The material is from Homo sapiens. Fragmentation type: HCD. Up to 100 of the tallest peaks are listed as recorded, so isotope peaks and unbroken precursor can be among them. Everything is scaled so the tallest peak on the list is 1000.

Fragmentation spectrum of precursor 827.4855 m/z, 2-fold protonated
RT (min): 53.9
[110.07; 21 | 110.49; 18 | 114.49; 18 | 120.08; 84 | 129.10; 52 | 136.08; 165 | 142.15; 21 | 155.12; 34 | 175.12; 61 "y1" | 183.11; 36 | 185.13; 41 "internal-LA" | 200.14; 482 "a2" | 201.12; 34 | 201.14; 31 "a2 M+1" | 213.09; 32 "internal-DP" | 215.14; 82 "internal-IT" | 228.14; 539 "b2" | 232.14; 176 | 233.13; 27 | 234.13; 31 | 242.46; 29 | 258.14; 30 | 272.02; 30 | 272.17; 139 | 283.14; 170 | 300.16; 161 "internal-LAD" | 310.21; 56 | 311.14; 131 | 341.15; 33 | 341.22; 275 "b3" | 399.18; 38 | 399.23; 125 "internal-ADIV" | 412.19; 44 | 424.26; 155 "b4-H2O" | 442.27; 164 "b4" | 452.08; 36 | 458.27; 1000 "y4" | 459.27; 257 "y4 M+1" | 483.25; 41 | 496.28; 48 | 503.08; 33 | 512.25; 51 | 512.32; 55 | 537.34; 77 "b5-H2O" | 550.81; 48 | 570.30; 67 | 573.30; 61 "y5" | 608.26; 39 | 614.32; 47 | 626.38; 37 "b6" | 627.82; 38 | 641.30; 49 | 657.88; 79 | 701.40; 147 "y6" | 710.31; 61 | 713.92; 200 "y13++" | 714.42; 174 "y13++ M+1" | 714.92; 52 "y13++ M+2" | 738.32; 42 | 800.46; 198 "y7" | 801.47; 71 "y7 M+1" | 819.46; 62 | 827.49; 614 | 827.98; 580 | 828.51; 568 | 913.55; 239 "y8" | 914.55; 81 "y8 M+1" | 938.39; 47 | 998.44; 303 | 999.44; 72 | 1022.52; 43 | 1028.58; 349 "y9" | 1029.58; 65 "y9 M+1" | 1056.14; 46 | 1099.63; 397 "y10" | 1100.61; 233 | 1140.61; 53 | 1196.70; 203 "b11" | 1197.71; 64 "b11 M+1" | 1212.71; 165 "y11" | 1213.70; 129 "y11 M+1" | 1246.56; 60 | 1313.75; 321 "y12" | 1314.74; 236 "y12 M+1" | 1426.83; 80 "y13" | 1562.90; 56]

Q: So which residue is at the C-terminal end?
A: That is arginine (R).

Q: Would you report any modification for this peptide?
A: The answer is no.

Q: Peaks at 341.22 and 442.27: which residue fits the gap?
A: gap=101.05; residue=threonine (T); residue mass=101.05

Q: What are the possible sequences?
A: NIITLADIVKDPVSR
Confidence: very strong, 99%